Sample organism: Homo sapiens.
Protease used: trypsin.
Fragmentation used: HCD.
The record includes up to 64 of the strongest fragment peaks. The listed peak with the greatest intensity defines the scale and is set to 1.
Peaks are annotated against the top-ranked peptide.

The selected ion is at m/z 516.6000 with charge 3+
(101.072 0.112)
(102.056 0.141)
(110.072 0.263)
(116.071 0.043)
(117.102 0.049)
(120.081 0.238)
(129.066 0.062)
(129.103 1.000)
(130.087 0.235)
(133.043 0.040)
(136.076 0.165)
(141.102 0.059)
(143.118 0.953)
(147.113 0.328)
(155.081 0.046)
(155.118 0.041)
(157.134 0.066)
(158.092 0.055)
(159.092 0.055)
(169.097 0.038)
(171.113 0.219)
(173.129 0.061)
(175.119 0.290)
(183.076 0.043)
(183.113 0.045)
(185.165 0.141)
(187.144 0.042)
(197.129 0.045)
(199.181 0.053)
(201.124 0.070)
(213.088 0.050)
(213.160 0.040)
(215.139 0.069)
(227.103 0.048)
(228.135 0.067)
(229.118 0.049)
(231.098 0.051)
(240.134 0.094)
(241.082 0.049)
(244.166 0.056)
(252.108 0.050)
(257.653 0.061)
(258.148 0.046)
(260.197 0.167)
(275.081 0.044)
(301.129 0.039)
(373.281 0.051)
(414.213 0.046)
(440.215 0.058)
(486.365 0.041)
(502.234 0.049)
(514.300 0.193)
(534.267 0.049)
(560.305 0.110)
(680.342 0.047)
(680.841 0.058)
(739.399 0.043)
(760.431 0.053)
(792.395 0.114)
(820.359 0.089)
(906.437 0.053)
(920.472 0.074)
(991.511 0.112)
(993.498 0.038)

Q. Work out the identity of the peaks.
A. [(147.11, "y1 +K"), (260.20, "y2 +L"), (373.28, "y3 +L"), (187.14, "y3 2+"), (486.37, "y4 +L"), (920.47, "y7 +C[Carbamidomethyl]NC[Carbamidomethyl]"), (991.51, "y8 +A"), (560.31, "y9 2+ +K"), (171.11, "b2 +AV"), (129.10, "y1-H2O"), (130.09, "y1-NH3"), (680.34, "y11-H2O 2+"), (680.84, "y11-NH3 2+"), (143.12, "a2"), (102.06, "immonium E"), (133.04, "immonium C(cam)")]

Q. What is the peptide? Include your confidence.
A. AVEEKAC[Carbamidomethyl]NC[Carbamidomethyl]LLLK
Posterior probability: 0.99
Next best: none

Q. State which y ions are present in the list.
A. y1, y2, y3, y4, y7, y8 and y9.

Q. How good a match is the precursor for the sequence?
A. Against the calculated m/z of 516.6022, the error is -4.2 ppm.

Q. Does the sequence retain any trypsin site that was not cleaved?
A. Yes: after K5 (1 in all).

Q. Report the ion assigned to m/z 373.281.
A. The annotation at m/z 373.281 is y3, which stands for the last 3 residues (LLK), charge 1+.